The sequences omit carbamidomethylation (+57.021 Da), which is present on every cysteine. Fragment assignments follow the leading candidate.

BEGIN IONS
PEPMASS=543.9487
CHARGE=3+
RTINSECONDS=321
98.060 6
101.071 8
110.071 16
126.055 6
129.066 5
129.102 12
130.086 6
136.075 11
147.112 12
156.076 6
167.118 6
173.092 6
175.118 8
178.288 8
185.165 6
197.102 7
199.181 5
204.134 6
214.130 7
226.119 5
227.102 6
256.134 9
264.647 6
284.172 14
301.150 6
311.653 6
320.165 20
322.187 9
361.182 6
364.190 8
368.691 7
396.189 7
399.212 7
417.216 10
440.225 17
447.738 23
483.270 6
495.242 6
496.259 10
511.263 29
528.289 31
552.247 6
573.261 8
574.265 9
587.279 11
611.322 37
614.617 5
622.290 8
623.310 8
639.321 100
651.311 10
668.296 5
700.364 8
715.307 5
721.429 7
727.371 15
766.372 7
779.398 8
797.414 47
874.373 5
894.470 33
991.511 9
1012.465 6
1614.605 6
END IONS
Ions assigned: imm Q at 101.07 | imm H at 110.07 | y1-H2O+ at 129.10 | y1-NH3+ at 130.09 | y1+ at 147.11 | b2-NH3+ at 197.10 | b2+ at 214.13 | int(QP) at 226.12 | int(PE) at 227.10 | b5++ at 256.13 | y2+ at 284.17 | b6-NH3++ at 311.65 | b6++ at 320.17 | b7++ at 368.69 | y3-NH3+ at 396.19 | y7++ at 399.21 | b8++ at 417.22 | b4+ at 440.23 | y8++ at 447.74 | a5+ at 483.27 | y9++ at 496.26 | b5+ at 511.26 | y5+ at 587.28 | a6+ at 611.32 | b6-NH3+ at 622.29 | b6+ at 639.32 | int(PLSSEH) at 651.31 | y6+ at 700.36 | y7-H2O+ at 779.40 | y7+ at 797.41 | y8+ at 894.47
Possible identities: {"GRPEAQPPPLSSEHK": 0.99}
Mods: none
Chemical formula: C70H112N22O23
Intensity explained: 67%
Bond coverage: 10 of 14
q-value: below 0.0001
From protein: Neurosecretory protein VGF (VGF, O15240)
Protein positions: 26-40
Neutral mass: 1628.824 Da
Specificity: one end was not made by the enzyme
Order not shown by the fragments: G1-R2, P3-E4, S11-E13

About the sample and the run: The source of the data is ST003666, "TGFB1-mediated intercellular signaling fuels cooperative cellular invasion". The sample derives from Homo sapiens. Conditioned media from leader and follower cultures; label-free LC-MS/MS proteomics on Orbitrap Fusion Lumos, searched against human UniProtKB/Swiss-Prot. Experimental condition: material: conditioned medium; strain: follower subpopulation. Enzyme: trypsin. Acquisition: HCD on Thermo Orbitrap Fusion Lumos Tribrid.